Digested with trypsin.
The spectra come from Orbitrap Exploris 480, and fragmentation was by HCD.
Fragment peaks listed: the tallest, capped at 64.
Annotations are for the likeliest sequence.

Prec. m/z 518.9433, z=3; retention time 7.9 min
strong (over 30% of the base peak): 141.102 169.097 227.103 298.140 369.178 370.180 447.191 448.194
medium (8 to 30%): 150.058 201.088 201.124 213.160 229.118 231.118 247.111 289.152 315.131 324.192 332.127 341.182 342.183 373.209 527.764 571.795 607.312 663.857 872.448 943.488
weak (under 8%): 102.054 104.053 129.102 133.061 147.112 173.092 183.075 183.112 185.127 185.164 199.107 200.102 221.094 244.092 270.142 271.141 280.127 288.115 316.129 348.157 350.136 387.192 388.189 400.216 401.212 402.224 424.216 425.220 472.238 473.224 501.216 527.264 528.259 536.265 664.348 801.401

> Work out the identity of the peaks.
102.054 = a1, 129.102 = y1-H2O, 147.112 = y1, 201.124 = a2, 229.118 = b2, 324.192 = b3-H2O, 373.209 = y3, 401.212 = y7^2, 472.238 = y9^2, 527.264 = y10-H2O^2, 527.764 = y10-NH3^2, 536.265 = y10^2, 571.795 = y11^2, 607.312 = y12^2, 663.857 = y13^2, 801.401 = y7, 872.448 = y8, 943.488 = y9

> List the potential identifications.
EVLAAQAANEGKPEK
Probability: 99%

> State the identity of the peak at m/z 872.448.
Peak at m/z 872.448, assigned y8: the last 8 residues (ANEGKPEK), charge 1+.

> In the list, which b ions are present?
b2.